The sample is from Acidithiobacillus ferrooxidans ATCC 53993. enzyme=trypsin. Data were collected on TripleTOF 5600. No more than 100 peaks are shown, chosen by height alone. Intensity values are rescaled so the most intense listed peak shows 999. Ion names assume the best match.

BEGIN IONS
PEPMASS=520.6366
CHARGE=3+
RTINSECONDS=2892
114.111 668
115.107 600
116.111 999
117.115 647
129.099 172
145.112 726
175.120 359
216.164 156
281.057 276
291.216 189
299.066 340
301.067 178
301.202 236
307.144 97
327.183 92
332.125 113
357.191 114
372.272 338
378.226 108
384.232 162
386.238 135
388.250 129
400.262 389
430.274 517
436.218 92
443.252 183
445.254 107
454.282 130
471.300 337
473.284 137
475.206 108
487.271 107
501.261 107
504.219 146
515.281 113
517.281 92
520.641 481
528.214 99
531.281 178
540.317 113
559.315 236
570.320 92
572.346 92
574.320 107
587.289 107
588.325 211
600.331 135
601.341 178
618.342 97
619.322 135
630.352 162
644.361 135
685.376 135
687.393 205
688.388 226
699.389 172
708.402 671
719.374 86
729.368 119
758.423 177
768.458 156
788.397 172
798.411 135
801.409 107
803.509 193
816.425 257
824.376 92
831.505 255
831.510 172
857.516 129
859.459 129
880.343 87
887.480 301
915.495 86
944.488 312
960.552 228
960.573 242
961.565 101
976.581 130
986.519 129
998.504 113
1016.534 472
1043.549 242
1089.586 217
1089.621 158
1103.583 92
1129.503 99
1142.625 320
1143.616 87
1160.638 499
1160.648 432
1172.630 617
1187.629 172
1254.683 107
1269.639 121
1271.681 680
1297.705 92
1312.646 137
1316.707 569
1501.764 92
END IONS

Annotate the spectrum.
  114.111 reporter
  115.107 reporter
  116.111 reporter
  117.115 reporter
  175.120 y(1)+
  301.202 b(2)+
  372.272 a(3)+
  400.262 b(3)+
  430.274 y(4)+
  471.300 b(4)+
  559.315 y(5)+
  572.346 a(5)+
  600.331 b(5)+
  630.352 y(10)++
  831.510 y(6)+
  960.552 y(7)+
  1089.586 y(8)+
  1142.625 y(9)-H2O+
  1160.638 y(9)+
  1187.629 b(9)+
  1316.707 y(11)+

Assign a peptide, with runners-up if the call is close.
(itraq4)-VGVAEEK(itraq4)EGVVR 0.99

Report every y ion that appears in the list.
y1, y4, y5, y6, y7, y8, y9, y10 and y11.

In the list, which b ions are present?
b2, b3, b4, b5 and b9.